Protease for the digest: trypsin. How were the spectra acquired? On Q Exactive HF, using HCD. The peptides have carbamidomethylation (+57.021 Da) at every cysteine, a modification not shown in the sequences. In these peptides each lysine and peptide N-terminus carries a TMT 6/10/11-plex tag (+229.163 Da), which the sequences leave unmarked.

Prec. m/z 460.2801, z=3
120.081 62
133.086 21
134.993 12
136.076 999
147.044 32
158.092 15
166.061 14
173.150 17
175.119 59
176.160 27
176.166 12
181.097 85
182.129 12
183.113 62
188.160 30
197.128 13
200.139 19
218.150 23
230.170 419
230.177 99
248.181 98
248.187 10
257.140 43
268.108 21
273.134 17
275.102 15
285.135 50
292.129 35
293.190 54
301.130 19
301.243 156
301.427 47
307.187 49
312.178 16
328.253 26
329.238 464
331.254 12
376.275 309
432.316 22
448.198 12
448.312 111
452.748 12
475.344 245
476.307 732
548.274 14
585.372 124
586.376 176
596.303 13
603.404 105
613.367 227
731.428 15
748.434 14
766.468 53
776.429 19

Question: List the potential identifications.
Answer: VFHYQVK
Reliability: 0.99
Alternatives: none found

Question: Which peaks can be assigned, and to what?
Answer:
136.08 → Y immonium
476.31 → b2
329.24 → b1
230.17 → whole tag
376.28 → y1
475.34 → y2
613.37 → b3
586.38 → y3-NH3
301.24 → a1
585.37 → a3
448.31 → a2
603.40 → y3
120.08 → F immonium
766.47 → y4
285.14 → FH internal
307.19 → b3++
257.14 → FH-CO internal
292.13 → YQ internal
301.13 → HY internal
776.43 → b4
273.13 → HY-CO internal
748.43 → a4
448.20 → FHY internal
452.75 → b5++

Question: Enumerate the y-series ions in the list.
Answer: y1, y2, y3 and y4.